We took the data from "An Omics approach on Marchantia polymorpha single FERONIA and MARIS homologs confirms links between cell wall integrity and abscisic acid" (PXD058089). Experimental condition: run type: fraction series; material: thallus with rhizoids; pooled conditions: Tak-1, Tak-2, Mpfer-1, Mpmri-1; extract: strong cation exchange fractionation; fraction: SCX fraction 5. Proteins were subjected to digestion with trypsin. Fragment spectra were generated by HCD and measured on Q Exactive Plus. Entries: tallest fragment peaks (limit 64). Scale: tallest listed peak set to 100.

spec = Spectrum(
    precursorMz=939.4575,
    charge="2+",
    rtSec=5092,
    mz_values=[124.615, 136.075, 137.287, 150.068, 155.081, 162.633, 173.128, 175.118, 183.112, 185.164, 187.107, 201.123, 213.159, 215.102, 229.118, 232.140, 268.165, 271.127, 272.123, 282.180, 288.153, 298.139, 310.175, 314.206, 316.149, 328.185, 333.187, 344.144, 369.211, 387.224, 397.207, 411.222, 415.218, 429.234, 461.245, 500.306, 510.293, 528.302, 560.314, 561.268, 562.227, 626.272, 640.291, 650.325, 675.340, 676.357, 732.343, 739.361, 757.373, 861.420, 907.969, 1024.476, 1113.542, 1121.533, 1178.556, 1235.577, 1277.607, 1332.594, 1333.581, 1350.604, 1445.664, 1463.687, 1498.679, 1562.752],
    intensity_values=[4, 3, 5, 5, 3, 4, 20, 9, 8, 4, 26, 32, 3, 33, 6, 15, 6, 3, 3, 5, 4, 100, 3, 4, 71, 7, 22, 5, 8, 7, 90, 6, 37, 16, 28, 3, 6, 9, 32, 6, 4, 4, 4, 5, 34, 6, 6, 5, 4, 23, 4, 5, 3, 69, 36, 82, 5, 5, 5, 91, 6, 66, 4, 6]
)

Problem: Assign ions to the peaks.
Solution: 175.118 is y1, 232.140 is y2, 333.187 is y3, 461.245 is y4, 560.314 is y5, 675.340 is y6, 861.420 is y7, 1024.476 is y8, 1121.533 is y9, 561.268 is y9 2+, 1178.556 is y10, 1235.577 is y11, 1350.604 is y12, 1463.687 is y13, 732.343 is y13 2+, 1562.752 is y14, 215.102 is b2, 316.149 is b3, 415.218 is b4, 528.302 is b5, 757.373 is b8, 1332.594 is y12-H2O, 1333.581 is y12-NH3, 1445.664 is y13-H2O, 298.139 is b3-H2O, 397.207 is b4-H2O, 510.293 is b5-H2O, 739.361 is b8-H2O, 187.107 is a2, 288.153 is a3, 387.224 is a4, 500.306 is a5, 155.081 is int(GP), 173.128 is int(VT-CO), 183.112 is int(VT-H2O), 185.164 is int(VL-CO), 201.123 is int(VT), 213.159 is int(VL), 229.118 is int(LD), 314.206 is int(TVL), 328.185 is int(VLD), 429.234 is int(TVLD), 562.227 is int(PYWD), 136.075 is immonium Y

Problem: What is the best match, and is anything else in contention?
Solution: DVTVLDGGPYWDVQTGR
P(correct): 99%

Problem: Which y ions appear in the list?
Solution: y1, y2, y3, y4, y5, y6, y7, y8, y9, y10, y11, y12, y13 and y14.

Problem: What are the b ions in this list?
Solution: b2, b3, b4, b5 and b8.